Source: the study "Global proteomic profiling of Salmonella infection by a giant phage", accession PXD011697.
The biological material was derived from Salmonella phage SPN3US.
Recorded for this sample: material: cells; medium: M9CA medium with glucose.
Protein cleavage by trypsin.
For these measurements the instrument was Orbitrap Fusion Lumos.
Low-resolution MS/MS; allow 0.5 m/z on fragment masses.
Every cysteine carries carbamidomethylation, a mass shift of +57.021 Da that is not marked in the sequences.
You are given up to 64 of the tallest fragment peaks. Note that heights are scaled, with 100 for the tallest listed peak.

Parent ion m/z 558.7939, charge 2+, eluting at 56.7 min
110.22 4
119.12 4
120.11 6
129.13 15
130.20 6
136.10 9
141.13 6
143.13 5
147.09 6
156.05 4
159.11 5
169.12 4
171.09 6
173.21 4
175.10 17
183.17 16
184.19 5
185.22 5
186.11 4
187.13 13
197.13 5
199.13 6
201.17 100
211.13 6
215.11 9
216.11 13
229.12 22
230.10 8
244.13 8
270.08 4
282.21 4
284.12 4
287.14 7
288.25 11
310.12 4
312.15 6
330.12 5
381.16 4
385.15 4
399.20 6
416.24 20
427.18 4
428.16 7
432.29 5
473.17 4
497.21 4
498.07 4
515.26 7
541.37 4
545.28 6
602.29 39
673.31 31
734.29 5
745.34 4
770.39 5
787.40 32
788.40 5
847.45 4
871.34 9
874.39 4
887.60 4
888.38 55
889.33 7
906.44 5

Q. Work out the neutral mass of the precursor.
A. The m/z less the proton mass (1.00728), all multiplied by 2, is 1115.573 Da.

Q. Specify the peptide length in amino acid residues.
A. 9 residues long.

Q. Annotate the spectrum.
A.
- immonium W, 159.11
- y1, 175.10
- a2, 201.17
- b2-H2O, 211.13
- b2, 229.12
- y2, 288.25
- b3-H2O, 312.15
- b3, 330.12
- y3-NH3, 399.20
- y3, 416.24
- b4-NH3, 427.18
- b5-H2O, 497.21
- b5, 515.26
- y4, 602.29
- y5, 673.31
- y6-NH3, 770.39
- y6, 787.40
- y6 M+1, 788.40
- y7-NH3, 871.34
- y7, 888.38
- y7 M+1, 889.33

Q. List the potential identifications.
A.
  DITNAWQLR, probability 99%

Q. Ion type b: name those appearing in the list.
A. b2, b3 and b5.

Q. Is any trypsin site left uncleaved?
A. Count: 0.

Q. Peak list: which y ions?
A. y1, y2, y3, y4, y5, y6 and y7.